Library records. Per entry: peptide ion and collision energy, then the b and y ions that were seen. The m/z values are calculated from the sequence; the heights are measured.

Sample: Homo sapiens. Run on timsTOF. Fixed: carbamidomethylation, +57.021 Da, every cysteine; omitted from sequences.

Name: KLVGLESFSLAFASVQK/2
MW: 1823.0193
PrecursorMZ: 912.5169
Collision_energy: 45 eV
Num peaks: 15
341.25 100 b3
374.24 74 y3
461.27 79 y4
511.36 84 b5
532.31 96 y5
679.38 70 y6
727.43 79 b7
750.41 89 y7
863.50 94 y8
874.50 31 b8
950.53 74 y9
961.54 47 b9
1097.60 40 y10
1145.66 91 b11
1483.78 36 y14

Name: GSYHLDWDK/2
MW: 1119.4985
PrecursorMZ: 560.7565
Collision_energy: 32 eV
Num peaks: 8
445.18 100 b4
448.22 40 y3
558.27 54 b5
563.25 75 y4
673.29 76 b6
676.33 65 y5
813.39 51 y6
974.40 65 b8

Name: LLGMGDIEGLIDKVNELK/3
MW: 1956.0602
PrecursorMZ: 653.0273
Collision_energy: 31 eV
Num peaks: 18
227.18 19 b2
284.20 27 b3
479.78 20 y8^2
503.28 32 y4
629.36 23 y11^2
685.90 40 y12^2
700.37 14 b7
730.45 33 y6
771.92 100 y14^2
837.44 51 y15^2
845.47 24 y7
865.95 57 y16^2
922.50 43 y17^2
958.56 33 y8
1071.64 24 y9
1112.60 47 b11
1128.66 36 y10
1257.70 17 y11

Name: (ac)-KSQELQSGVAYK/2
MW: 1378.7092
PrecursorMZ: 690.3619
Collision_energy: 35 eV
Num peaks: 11
258.14 96 b2
310.18 55 y2
381.21 100 y3
386.20 59 b3
480.28 74 y4
900.44 22 b8
994.52 27 y9
999.51 55 b9
1070.55 12 b10
1122.58 97 y10
1233.61 70 b11

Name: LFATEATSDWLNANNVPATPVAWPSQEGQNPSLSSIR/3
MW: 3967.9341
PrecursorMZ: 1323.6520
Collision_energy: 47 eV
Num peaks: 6
375.24 100 y3
821.40 31 b8
873.48 46 y8
878.93 87 y16^2
1027.52 70 y19^2
1499.74 18 y14

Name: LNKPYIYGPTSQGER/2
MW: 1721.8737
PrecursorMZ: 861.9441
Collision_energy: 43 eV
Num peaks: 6
453.28 80 b4
729.43 59 b6
831.40 58 y8
892.49 44 b7
994.46 70 y9
1367.66 100 y12

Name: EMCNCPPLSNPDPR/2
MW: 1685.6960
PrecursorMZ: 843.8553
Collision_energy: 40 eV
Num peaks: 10
272.17 81 y2
421.12 64 b3
484.25 36 y4
535.16 100 b4
598.29 48 y5
685.33 53 y6
695.19 54 b5
895.46 43 y8
992.52 40 y9
1002.38 21 b8

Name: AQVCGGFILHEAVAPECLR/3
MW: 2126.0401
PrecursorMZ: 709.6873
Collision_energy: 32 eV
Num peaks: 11
577.28 39 y4
674.33 45 y5
704.37 60 y12^2
745.37 28 y6
806.42 67 y14^2
834.93 64 y15^2
914.95 100 y16^2
915.47 26 y8
946.48 39 b9
964.48 11 y17^2
1294.66 15 y11

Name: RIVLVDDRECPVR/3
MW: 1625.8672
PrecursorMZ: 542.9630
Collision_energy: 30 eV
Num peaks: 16
369.26 28 b3
371.24 41 y3
408.71 33 y6^2
466.22 100 y7^2
482.34 39 b4
531.27 33 y4
629.81 40 y10^2
660.31 33 y5
677.35 12 b11^2
679.35 30 y11^2
696.44 67 b6
726.89 60 b12^2
735.89 26 y12^2
811.47 30 b7
816.41 4 y6
1258.62 11 y10

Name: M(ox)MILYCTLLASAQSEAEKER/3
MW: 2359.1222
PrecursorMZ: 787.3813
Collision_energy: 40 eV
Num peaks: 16
392.17 90 b3
567.77 73 y10^2
603.29 67 y11^2
659.83 50 y12^2
668.31 46 b5
846.91 100 y15^2
848.41 37 y7
928.45 20 y16^2
929.39 35 b7
976.47 50 y8
984.99 76 y17^2
1041.53 63 y18^2
1047.51 51 y9
1134.54 15 y10
1205.58 43 y11
1532.79 60 y14

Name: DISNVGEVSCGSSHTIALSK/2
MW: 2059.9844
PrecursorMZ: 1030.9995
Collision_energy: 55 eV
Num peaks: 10
234.14 86 y2
418.27 81 y4
430.19 67 b4
529.26 100 b5
632.40 67 y6
715.33 77 b7
856.49 52 y8
1160.57 41 y11
1346.67 10 y13
1532.74 78 y15

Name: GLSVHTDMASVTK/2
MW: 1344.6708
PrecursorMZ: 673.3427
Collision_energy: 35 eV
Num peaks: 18
248.16 28 y2
258.14 21 b3
347.23 34 y3
434.26 33 y4
494.27 22 b5
505.30 100 y5
595.32 41 b6
636.34 36 y6
710.35 26 b7
751.37 63 y7
841.39 49 b8
852.41 32 y8
912.42 23 b9
989.47 38 y9
999.46 23 b10
1088.54 22 y10
1098.52 18 b11
1175.57 11 y11